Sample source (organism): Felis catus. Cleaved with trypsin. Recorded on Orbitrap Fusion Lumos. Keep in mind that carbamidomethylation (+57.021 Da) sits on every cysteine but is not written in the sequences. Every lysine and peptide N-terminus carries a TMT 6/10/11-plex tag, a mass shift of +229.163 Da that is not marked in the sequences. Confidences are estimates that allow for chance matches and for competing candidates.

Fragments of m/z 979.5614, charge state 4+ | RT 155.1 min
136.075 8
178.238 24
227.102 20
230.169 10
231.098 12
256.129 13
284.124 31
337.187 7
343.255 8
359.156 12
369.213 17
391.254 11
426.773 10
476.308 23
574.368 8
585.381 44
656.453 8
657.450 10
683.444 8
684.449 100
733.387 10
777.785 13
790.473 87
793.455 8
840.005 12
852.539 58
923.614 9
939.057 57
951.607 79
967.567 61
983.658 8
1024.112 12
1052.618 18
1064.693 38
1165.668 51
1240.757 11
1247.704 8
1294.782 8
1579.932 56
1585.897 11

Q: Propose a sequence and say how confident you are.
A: LLEVPAVLTEQYPEGLGPTVPELGAEGLRPLAK (confidence 0.99)

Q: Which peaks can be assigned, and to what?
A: 136.075 [Imm-Y] | 227.102 [int. PE] | 230.169 [tag ion] | 231.098 [int. TE] | 256.129 [int. GPT] | 284.124 [int. PEG] | 343.255 [b1] | 359.156 [int. TEQ] | 369.213 [int. LGPT] | 585.381 [b3] | 656.453 [a4] | 657.450 [y4] | 684.449 [b4] | 790.473 [y13^2+] | 840.005 [y14^2+] | 852.539 [b6] | 923.614 [a7] | 939.057 [y16^2+] | 951.607 [b7] | 967.567 [y17^2+] | 983.658 [y7] | 1024.112 [y18^2+] | 1052.618 [y19^2+] | 1064.693 [b8] | 1165.668 [y21^2+] | 1240.757 [y10] | 1294.782 [b10] | 1579.932 [y13] | 1585.897 [b12]

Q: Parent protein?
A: Isochorismatase domain containing 2 (A0ABI7ZZQ1), residues 49 to 81; number of other genes with the same peptide: 2.